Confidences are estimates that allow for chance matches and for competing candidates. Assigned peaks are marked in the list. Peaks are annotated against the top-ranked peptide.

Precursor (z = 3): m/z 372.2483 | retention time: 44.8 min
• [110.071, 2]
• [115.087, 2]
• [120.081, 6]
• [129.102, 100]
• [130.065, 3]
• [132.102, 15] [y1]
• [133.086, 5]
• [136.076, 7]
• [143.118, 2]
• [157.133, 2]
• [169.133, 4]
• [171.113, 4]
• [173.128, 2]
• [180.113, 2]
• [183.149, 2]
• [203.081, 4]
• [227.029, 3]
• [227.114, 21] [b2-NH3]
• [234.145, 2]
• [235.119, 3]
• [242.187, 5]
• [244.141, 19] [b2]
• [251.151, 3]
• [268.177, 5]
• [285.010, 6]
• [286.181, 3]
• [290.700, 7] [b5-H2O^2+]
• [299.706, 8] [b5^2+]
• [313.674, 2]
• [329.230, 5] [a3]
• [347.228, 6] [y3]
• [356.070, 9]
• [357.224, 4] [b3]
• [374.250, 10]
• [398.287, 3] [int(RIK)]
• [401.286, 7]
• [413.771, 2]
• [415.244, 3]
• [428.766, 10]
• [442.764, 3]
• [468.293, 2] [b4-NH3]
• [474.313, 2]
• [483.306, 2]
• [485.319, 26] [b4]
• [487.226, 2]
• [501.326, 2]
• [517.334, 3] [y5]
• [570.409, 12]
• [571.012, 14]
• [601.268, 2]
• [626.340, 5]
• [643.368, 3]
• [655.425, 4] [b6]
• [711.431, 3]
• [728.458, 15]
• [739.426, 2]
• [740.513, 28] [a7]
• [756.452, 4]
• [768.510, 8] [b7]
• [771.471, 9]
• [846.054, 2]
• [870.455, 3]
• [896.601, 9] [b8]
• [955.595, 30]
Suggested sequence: SRIKLGLKSL, probability 0.50; alternatively SRIKLGIKSL, probability 0.50
Leucine and isoleucine cannot be told apart here.

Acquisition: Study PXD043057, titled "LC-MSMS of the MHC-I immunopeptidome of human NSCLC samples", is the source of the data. Species: Homo sapiens. Experimental condition: material: lung tumor tissue; clinical group: non-small cell lung carcinoma; extract: MHC class I immunoprecipitation (W6/32), eluted peptides. The spectra come from peptides that were not subjected to protease digestion. Instrument | orbitrap.